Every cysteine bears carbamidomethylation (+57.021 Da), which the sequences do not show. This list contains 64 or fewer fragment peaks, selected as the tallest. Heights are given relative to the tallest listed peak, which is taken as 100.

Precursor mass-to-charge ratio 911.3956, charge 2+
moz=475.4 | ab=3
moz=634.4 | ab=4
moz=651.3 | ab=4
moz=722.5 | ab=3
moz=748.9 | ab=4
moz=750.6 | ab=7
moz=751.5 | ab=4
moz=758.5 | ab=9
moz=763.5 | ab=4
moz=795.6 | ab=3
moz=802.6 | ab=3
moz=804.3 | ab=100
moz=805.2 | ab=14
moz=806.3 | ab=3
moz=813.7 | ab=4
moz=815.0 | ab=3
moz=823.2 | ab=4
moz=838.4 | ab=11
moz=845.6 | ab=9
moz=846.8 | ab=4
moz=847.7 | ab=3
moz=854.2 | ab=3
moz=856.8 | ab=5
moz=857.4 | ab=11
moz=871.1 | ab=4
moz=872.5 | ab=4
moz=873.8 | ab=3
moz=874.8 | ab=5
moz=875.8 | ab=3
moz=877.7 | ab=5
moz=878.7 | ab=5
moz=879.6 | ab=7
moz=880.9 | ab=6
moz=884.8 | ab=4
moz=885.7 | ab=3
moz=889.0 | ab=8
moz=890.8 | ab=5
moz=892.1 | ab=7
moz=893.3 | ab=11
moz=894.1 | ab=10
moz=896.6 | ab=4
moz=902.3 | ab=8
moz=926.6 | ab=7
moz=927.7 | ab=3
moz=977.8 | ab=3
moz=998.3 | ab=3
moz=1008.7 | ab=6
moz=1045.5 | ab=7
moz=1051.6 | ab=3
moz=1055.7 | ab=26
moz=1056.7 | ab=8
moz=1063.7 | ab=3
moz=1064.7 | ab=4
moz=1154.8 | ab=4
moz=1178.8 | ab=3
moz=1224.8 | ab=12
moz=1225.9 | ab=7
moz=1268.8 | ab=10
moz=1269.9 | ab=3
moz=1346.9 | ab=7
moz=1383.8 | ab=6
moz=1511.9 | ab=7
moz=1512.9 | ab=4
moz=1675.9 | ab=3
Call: FYGADNVEYESEAEAK (99%)
Elemental formula: C80H112N18O31
Calculated monoisotopic mass: 1820.7741 Da
Precursor error: +1.4 ppm
Matched intensity: 24%
Cleavages seen: 9 of 15
Order taken from the database: F1-Y2, G3-A4, S11-A15
Annotation:
634.4	y6
750.6	b7-NH3
751.5	b7-NH3 M+1
763.5	y7
879.6	b8-NH3
896.6	b8
926.6	y8
927.7	y8 M+1
1055.7	y9
1056.7	y9 M+1
1154.8	y10
1268.8	y11
1269.9	y11 M+1
1383.8	y12
1511.9	y14
1512.9	y14 M+1
1675.9	b15

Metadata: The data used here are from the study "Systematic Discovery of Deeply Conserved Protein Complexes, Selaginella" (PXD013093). The sample derives from Selaginella moellendorffii. Conditions of this sample: run type: fraction series; material: green tissue; extract: native protein extract, size exclusion chromatography; fraction: SEC fraction 33. Enzyme: trypsin. Spectra were acquired on Orbitrap Fusion Lumos. MS2 resolution: low (0.5 m/z tolerance).